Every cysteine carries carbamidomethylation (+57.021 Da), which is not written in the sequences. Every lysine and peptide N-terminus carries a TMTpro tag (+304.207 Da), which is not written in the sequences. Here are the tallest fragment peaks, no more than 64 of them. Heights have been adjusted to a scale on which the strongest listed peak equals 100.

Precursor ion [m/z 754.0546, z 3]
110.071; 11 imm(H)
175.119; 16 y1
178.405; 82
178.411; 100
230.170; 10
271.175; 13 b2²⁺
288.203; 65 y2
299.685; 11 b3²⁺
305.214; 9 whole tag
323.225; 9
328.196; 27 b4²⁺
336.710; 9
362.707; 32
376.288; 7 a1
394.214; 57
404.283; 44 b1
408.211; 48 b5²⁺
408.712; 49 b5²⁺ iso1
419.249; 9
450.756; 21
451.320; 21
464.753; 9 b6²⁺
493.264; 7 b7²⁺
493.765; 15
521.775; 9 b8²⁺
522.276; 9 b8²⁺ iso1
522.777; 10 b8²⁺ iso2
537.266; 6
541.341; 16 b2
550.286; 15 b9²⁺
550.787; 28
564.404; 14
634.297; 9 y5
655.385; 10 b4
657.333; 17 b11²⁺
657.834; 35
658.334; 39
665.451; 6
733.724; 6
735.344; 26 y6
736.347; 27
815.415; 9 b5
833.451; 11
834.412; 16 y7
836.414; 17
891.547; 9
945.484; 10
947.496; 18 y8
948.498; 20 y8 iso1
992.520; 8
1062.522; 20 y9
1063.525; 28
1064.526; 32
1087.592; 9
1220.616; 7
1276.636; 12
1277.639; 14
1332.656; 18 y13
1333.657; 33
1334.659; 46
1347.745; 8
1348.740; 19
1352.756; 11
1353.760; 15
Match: VHGGCIGGGVDLVTACDIR
Certainty: 0.99
Calculated mass: 2259.1425 Da
Mass error: -0.2 ppm
Organism: Homo sapiens
Neutral mass: 2259.142 Da
Order not shown by the fragments: A15-D17

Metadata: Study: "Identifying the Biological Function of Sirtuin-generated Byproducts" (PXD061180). The sample analysed here came from Homo sapiens. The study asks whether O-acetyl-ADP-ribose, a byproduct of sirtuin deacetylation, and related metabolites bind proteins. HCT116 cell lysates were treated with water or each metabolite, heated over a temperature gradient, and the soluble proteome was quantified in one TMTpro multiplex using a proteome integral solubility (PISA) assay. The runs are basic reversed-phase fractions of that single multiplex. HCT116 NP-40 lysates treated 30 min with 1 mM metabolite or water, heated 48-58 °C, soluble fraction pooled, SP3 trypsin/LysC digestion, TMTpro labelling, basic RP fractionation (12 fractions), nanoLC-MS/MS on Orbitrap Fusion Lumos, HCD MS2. Sample conditions: strain: HCT116; material: cell lysate; extract: soluble fraction after 48-58 °C heat gradient; multiplexed treatments: water control, O-acetyl-ADP-ribose, ADP-ribose, nicotinamide, NAD, AMP (1 mM each). The peptides result from digestion with trypsin. The mass spectrometer used was Orbitrap Fusion Lumos, with HCD as the fragmentation method.